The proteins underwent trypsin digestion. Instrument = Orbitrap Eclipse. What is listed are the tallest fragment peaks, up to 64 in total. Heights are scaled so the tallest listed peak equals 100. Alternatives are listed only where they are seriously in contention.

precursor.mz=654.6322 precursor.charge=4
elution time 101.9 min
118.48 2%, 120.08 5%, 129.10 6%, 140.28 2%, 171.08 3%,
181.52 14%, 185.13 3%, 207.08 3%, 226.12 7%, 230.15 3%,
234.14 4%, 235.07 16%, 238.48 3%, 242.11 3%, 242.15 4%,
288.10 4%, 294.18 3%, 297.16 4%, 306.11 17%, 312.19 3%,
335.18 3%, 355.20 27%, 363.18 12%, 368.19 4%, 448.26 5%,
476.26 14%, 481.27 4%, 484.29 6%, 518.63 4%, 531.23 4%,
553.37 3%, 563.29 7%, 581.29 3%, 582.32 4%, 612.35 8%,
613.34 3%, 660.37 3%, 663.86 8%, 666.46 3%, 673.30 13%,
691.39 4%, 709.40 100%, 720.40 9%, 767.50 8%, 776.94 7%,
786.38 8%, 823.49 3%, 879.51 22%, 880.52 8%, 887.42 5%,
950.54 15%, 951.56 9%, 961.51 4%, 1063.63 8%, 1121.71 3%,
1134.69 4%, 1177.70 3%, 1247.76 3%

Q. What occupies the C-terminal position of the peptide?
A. Lysine, written K.

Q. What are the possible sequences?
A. M(+15.99)SAPQAAITKPLTILLAGIPGAHISK - 99%

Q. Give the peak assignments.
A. {"y(2)": 234.14, "y(4)": 484.29, "y(6)": 612.35, "y(7)": 709.40, "y(7)++": 355.20, "y(9)": 879.51, "y(10)": 950.54, "y(11)": 1063.63, "y(25)+++": 823.49, "b(2)": 235.07, "b(3)": 306.11, "b(5)": 531.23, "b(7)": 673.30, "b(8)": 786.38, "b(12)++": 613.34, "b(13)++": 663.86, "b(14)++": 720.40, "b(15)++": 776.94, "y(1)-H2O": 129.10, "y(7)-H2O": 691.39, "b(2)-CH4SO": 171.08, "b(3)-CH4SO": 242.11, "b(3)-H2O": 288.10, "a(2)": 207.08, "int(AI)": 185.13, "int(PQ)": 226.12, "int(TK)": 230.15, "int(LAG)": 242.15, "int(PLT-H2O)": 294.18, "int(APQ)": 297.16, "int(PLT)": 312.19, "int(PGAH)": 363.18, "int(APQA)": 368.19, "int(PGAHI)": 476.26, "int(PQAAI)": 481.27, "int(PGAHIS)": 563.29, "int(PQAAIT)": 582.32}

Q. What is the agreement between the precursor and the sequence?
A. The calculated m/z comes out at 654.6293, for an error of +4.5 ppm.

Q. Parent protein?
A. Rhoptry protein ROP15 (ROP15, S8GHP7), residues 197 to 222.